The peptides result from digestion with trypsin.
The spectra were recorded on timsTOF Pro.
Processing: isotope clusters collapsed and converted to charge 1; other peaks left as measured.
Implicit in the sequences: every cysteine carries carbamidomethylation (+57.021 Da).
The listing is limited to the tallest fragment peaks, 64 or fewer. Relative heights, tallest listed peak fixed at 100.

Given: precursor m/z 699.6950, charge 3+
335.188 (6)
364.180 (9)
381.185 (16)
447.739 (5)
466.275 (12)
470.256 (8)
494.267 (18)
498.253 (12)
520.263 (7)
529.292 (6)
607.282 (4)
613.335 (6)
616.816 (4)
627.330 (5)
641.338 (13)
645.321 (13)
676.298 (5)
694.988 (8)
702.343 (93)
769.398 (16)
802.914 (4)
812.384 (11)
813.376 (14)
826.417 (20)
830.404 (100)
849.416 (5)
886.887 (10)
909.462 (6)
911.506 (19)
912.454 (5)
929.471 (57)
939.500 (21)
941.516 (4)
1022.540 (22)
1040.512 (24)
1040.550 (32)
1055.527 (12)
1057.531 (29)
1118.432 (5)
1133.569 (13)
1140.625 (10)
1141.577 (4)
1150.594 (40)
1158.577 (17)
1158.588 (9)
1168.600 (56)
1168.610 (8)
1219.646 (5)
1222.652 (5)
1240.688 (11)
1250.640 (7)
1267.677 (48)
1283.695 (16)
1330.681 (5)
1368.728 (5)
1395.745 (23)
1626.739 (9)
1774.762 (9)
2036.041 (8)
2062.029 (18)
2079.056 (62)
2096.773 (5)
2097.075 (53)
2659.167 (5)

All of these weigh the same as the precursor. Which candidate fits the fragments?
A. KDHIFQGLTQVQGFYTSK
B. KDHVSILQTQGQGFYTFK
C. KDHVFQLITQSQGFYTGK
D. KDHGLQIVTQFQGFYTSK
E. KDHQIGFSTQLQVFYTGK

A
Matching b and y ions: 19 for A, 1 for B, 2 for C, 8 for D and 2 for E.

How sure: confident, 99%
Marked peaks: 335.19 is y3, 381.19 is b3, 466.28 is a4, 470.26 is b8(2+), 494.27 is b4, 498.25 is y4, 520.26 is y9-18(2+), 627.33 is y11-18(2+), 641.34 is b5, 645.32 is y5, 702.34 is y6, 769.40 is b6, 812.38 is y7-18, 813.38 is y7-17, 826.42 is b7, 830.40 is y7, 911.51 is a8, 912.45 is y8-17, 929.47 is y8, 939.50 is b8, 1022.54 is b9-18, 1040.51 is y9-17, 1040.55 is b9, 1057.53 is y9, 1150.59 is b10-18, 1158.58 is y10, 1168.61 is b10, 1250.64 is b11-17, 1267.68 is b11, 1395.75 is b12, 2097.08 is prec